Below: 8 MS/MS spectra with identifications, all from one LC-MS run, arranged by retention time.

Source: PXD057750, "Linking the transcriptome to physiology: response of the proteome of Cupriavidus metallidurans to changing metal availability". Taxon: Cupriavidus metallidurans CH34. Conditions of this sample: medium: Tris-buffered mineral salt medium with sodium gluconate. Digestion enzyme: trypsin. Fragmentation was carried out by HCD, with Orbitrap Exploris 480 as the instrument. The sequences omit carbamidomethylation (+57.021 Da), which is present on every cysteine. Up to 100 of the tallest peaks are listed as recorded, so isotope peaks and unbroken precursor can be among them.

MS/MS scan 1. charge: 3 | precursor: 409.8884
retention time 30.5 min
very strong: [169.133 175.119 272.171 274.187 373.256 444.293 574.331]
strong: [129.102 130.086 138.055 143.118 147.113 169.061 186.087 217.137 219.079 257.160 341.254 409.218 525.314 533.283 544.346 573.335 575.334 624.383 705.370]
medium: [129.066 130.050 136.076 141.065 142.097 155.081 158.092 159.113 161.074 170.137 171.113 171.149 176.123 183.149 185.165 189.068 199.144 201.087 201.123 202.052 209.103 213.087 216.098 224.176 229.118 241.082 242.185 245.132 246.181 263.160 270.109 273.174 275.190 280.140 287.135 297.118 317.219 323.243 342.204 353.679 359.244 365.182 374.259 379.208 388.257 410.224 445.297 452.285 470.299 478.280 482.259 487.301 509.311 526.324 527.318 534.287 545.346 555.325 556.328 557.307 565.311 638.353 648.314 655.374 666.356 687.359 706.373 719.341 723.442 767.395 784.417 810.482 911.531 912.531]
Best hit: MGQTSVVHAAVK
Estimated confidence: strong, 90%
Fragment matches: 129.102 y1-H2O, 147.113 y1, 130.086 y1-NH3, 525.314 y5, 624.383 y6, 388.257 y4, 810.482 y8, 911.531 y9, 246.181 y2, 189.068 b2, 912.531 y9+i, 159.113 y3(2+), 317.219 y3, 263.160 y5(2+), 161.074 a2

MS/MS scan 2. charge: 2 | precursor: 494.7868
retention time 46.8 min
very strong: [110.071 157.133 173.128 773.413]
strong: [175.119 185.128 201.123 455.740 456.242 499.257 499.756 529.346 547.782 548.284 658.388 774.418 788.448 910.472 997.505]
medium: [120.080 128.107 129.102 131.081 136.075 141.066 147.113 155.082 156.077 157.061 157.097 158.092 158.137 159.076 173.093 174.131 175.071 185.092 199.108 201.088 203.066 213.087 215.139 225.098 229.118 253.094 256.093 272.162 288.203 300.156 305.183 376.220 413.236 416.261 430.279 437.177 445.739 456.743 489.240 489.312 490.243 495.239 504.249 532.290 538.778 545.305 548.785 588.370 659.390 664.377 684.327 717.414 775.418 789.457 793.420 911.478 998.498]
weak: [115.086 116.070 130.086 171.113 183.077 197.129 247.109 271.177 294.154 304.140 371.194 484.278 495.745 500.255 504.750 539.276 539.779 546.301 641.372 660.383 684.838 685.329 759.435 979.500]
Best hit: TVAEVIASAK
Estimated confidence: very strong, 99%
Fragment matches: 173.128 a2, 788.448 y8, 201.123 b2, 300.156 internal VAE, 376.220 y4, 129.102 y1-H2O, 305.183 y3, 789.457 y8+i, 588.370 y6, 717.414 y7, 147.113 y1, 174.131 a2+i, 272.162 b3, 489.312 y5, 130.086 y1-NH3
Looks chimeric with: LASDPSHDELQLR (3+, m/z 494.25): 175.119 y1, 185.128 b2, 288.203 y2, 416.261 y3, 529.346 y4, 658.388 y5, 773.413 y6, 910.472 y7, 997.505 y8

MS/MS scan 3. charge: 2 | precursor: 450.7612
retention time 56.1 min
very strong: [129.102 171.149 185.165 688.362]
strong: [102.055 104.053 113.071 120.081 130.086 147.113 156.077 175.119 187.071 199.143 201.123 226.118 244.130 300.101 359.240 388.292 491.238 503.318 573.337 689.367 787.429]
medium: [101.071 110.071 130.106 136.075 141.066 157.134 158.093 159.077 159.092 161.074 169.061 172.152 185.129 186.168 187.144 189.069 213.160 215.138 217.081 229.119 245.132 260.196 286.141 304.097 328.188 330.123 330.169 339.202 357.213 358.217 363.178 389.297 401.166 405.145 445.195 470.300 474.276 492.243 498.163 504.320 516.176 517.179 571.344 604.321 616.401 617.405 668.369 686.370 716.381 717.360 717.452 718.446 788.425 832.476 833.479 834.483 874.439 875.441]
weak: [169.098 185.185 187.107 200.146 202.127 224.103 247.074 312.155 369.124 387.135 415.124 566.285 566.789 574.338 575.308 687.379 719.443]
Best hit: IVDVDALR
Estimated confidence: very strong, 99%
Fragment matches: 688.362 y6, 185.165 a2, 175.119 y1, 689.367 y6+i, 787.429 y7, 573.337 y5, 359.240 y3, 788.425 y7+i, 286.141 internal VDA, 213.160 b2, 158.093 y1-NH3, 186.168 a2+i, 401.166 internal DVDA, 328.188 b3, 574.338 y5+i
Looks chimeric with: VVEGMDTIDKIK (3+, m/z 449.91): 147.113 y1, 199.143 b2, 260.196 y2, 388.292 y3, 503.318 y4, 616.401 y5, 717.452 y6, 832.476 y7

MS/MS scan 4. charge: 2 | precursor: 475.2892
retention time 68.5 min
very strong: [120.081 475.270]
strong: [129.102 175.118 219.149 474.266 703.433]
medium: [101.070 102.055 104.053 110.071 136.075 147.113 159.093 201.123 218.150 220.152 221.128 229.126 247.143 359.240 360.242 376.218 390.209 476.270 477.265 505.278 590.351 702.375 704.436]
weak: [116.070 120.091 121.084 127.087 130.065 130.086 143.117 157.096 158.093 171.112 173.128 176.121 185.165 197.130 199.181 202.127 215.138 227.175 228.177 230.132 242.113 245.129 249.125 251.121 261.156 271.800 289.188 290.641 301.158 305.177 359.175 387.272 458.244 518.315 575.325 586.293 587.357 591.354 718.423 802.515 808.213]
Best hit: FVLLTSAAK
Estimated confidence: very strong, 99%
Fragment matches: 120.081 Imm-F, 219.149 a2, 703.433 y7, 129.102 y1-H2O, 247.143 b2, 477.265 y5, 590.351 y6, 147.113 y1, 704.436 y7+i, 376.218 y4, 220.152 a2+i, 201.123 y2-NH3, 218.150 y2, 121.084 Imm-F+i, 199.181 internal LL-CO, 227.175 internal LL, 230.132 y5-H2O(2+), 591.354 y6+i, 289.188 y3, 215.138 internal LT, 130.086 y1-NH3, 197.130 internal LT-H2O, 202.127 y2-NH3+i

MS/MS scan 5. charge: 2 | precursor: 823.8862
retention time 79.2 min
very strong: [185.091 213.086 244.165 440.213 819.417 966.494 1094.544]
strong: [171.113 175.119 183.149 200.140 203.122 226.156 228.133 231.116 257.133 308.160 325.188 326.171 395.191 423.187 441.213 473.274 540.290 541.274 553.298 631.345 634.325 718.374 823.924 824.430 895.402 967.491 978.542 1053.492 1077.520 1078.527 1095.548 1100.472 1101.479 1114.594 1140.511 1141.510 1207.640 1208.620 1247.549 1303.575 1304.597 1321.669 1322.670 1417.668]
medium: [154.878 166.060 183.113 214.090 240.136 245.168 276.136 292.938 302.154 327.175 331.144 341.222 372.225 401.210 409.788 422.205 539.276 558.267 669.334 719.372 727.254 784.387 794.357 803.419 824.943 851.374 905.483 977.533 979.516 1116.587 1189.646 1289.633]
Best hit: MVLYSGTTCPFSQR
Estimated confidence: strong, 90%
Fragment matches: 203.122 a2, 175.119 y1, 1140.511 y10, 231.116 b2, 634.325 y5, 1141.510 y10+i, 1053.492 y9, 1303.575 y11, 895.402 y7, 794.357 y6

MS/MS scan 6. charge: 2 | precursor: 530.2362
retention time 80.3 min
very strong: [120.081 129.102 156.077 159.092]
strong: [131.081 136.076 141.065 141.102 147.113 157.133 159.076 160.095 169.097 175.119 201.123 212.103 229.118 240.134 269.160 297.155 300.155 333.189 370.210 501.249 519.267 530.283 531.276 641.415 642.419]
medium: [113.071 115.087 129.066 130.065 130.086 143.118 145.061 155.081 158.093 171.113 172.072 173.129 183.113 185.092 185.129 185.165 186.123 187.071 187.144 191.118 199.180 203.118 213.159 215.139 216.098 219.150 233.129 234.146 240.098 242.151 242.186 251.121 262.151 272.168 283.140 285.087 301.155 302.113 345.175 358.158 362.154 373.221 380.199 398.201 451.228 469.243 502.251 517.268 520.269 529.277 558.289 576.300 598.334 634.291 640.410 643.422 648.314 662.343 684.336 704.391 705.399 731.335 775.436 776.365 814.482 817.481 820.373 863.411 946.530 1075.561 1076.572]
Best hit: (pyro)-QQWDWASR
Estimated confidence: strong, 90%
Fragment matches: 159.092 Imm-W, 175.119 y1, 519.267 y4, 212.103 a2, 333.189 y3, 160.095 Imm-W+i, 634.291 y5, 240.098 b2, 158.093 y1-NH3, 820.373 y6, 262.151 y2, 520.269 y4+i
Looks chimeric with: IDALVEELKSEAAAK (3+, m/z 529.63): 147.113 y1, 229.118 b2, 300.155 b3, 576.300 y6, 704.391 y7, 817.481 y8, 1075.561 y10

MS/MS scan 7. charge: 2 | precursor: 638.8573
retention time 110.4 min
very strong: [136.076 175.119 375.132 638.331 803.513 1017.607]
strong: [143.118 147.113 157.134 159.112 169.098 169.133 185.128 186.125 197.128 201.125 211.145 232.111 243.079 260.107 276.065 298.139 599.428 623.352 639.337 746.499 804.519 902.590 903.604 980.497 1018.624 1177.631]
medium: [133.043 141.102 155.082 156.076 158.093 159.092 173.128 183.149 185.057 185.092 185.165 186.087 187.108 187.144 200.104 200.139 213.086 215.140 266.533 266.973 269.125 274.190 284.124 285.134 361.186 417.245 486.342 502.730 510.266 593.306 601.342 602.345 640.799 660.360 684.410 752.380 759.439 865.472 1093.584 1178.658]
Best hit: VCDVGFIVIVR
Estimated confidence: very strong, 99%
Fragment matches: 803.513 y7, 1017.607 y9, 175.119 y1, 375.132 b3, 902.590 y8, 804.519 y7+i, 260.107 b2, 746.499 y6, 599.428 y5, 232.111 a2, 1177.631 y10, 133.043 Imm-C(cam), 274.190 y2, 158.093 y1-NH3, 486.342 y4

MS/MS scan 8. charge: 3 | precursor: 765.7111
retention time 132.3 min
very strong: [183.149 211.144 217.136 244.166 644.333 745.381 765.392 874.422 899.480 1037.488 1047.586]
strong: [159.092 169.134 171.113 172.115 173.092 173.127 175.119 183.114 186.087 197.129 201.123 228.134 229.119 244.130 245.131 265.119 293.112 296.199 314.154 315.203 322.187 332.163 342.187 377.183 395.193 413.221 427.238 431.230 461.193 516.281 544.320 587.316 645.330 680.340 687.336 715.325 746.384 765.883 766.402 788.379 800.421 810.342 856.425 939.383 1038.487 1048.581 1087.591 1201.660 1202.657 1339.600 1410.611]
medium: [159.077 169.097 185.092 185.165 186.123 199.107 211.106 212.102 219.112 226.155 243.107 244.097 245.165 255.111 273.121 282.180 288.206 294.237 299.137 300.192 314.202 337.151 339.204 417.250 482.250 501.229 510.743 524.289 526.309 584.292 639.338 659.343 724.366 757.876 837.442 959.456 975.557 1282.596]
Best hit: MLSIVPLMAGGGMYETGAGGSAPK
Estimated confidence: very strong, 99%
Fragment matches: 244.166 y2, 745.381 y9, 217.136 a2, 874.422 y10, 644.333 y8, 1037.488 y11, 314.154 b3-H2O, 413.221 internal PLMA, 516.281 y6, 245.131 b2, 427.238 b4-H2O, 342.187 internal PLM, 1410.611 y16, 1038.487 y11+i, 746.384 y9+i, 587.316 y7, 1339.600 y15, 186.087 internal AGG, 856.425 y10-H2O, 332.163 b3, 315.203 y3, 544.320 b5, 300.192 internal SIV, 1282.596 y14, 526.309 b5-H2O, 226.155 y2-H2O, 510.743 y11-NH3(2+), 243.107 internal AGGG, 282.180 internal SIV-H2O, 273.121 internal AGGS